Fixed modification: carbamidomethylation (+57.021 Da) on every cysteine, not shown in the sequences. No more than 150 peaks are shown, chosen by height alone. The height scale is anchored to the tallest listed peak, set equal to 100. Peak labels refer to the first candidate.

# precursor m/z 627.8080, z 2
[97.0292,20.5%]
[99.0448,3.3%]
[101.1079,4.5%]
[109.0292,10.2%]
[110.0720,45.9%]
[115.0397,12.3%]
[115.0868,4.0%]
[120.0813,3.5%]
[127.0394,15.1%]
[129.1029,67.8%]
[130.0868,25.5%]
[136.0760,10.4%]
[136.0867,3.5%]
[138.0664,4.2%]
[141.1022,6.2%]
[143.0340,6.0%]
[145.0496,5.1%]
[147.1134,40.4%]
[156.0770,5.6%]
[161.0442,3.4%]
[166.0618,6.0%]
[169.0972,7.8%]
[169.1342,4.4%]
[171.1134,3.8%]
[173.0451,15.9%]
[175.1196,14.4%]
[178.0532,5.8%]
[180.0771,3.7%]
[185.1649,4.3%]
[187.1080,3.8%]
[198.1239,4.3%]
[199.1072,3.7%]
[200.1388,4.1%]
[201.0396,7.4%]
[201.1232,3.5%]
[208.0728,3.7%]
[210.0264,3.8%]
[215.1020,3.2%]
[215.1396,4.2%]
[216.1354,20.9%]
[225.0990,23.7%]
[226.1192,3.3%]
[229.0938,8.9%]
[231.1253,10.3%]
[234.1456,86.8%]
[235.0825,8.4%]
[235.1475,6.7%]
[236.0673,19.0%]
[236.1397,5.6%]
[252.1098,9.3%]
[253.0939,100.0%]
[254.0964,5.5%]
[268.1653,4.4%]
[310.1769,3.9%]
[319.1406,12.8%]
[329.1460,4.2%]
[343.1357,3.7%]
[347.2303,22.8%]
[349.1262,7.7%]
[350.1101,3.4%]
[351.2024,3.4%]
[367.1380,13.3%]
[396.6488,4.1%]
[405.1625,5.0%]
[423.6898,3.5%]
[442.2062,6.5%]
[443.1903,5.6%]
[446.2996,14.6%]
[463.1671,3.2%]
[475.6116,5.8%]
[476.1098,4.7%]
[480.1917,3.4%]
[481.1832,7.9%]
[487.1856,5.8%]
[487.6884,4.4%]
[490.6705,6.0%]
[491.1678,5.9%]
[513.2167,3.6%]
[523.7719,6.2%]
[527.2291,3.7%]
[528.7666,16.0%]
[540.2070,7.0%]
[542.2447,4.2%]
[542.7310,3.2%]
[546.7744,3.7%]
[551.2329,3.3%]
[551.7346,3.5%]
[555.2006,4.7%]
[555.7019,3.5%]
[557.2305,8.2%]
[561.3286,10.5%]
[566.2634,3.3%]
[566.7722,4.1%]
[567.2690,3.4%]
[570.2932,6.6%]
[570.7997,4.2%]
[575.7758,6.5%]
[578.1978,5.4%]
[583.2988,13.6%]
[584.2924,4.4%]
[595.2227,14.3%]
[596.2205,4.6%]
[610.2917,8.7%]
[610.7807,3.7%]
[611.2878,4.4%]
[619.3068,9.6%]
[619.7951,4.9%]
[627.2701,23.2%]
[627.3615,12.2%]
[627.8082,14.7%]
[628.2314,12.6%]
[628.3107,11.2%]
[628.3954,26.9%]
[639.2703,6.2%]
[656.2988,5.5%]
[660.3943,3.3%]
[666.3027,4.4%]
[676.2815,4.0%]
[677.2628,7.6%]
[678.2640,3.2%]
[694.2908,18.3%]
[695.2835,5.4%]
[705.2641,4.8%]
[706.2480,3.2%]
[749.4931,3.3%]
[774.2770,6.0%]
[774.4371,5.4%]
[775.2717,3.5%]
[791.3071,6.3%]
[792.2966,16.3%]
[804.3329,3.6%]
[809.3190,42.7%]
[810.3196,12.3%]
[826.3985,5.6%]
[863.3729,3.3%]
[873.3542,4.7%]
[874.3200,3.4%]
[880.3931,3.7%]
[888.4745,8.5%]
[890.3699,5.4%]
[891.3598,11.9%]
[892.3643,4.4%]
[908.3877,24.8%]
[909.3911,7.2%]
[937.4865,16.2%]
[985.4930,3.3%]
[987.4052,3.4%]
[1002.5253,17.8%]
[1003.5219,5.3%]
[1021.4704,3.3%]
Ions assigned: 147.1134: y1 +K; 234.1456: y2 +S; 347.2303: y3 +I; 446.2996: y4 +V; 561.3286: y5 +D; 660.3943: y6 +V; 774.4371: y7 +N; 888.4745: y8 +N; 1002.5253: y9 +N; 570.2932: y10++ +H; 253.0939: b2 +DH; 367.1380: b3 +N; 481.1832: b4 +N; 595.2227: b5 +N; 694.2908: b6 +V; 809.3190: b7 +D; 405.1625: b7++; 908.3877: b8 +V; 1021.4704: b9 +I; 129.1029: y1-H2O; 130.0868: y1-NH3; 216.1354: y2-H2O; 985.4930: y9-NH3; 235.0825: b2-H2O; 349.1262: b3-H2O; 350.1101: b3-NH3; 463.1671: b4-H2O; 578.1978: b5-NH3; 676.2815: b6-H2O; 677.2628: b6-NH3; 791.3071: b7-H2O; 792.2966: b7-NH3; 396.6488: b7-NH3++; 890.3699: b8-H2O; 891.3598: b8-NH3; 225.0990: a2; 880.3931: a8; 627.8082: prec++; 187.1080: internal VD-CO; 201.1232: internal IS; 215.1020: internal VD; 229.0938: internal NN; 252.1098: internal HN; 329.1460: internal NVD; 343.1357: internal NNN; 442.2062: internal NNNV; 443.1903: internal NNVD; 101.1079: immonium K; 110.0720: immonium H; 235.1475: y2 M+1; 254.0964: b2 M+1; 570.7997: y10++ M+1; 596.2205: b5 M+1; 628.3107: prec++ M+1; 678.2640: b6-NH3 M+1; 810.3196: b7 M+1; 892.3643: b8-NH3 M+1; 909.3911: b8 M+1; 1003.5219: y9 M+1
Leading candidate: DHNNNVDVISK [99%]
Modified residues: none | Error: +1.1 ppm | Bonds covered: 10 of 10 | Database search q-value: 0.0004 | Protein match: Protein transport protein SEC16, putative (PF3D7_1119900, Q8IIG8) | Residues: 500-510 | Organism: Plasmodium falciparum | Observed mass: 1253.601 Da

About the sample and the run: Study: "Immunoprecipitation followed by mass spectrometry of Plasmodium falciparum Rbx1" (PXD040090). The sample analysed here came from Plasmodium falciparum 3D7. The sample: treatment: Myc-Trap immunoprecipitation; extract: anti-Myc immunoprecipitate eluate. enzyme=trypsin. Data were collected with HCD fragmentation on Q Exactive HF.